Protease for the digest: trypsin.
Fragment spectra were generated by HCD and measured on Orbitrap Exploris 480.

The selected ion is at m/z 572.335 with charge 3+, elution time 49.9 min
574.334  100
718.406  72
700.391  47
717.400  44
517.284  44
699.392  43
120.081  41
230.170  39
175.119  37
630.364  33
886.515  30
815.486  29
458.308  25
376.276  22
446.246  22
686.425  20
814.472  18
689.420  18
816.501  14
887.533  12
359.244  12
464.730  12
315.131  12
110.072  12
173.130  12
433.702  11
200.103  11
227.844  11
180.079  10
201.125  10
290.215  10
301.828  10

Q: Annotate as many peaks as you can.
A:
175.12 y1
359.24 y3
458.31 y4
686.43 y6
814.47 y7
446.25 b2
517.28 b3
630.36 b4
717.40 b5
699.39 b5-H2O
315.13 int AQD
230.17 whole tag

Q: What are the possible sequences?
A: [TMT6plex]-SEALSIAQDIVALR
Confidence: 99%

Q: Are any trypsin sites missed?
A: Zero missed sites.

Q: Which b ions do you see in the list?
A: b2, b3, b4 and b5.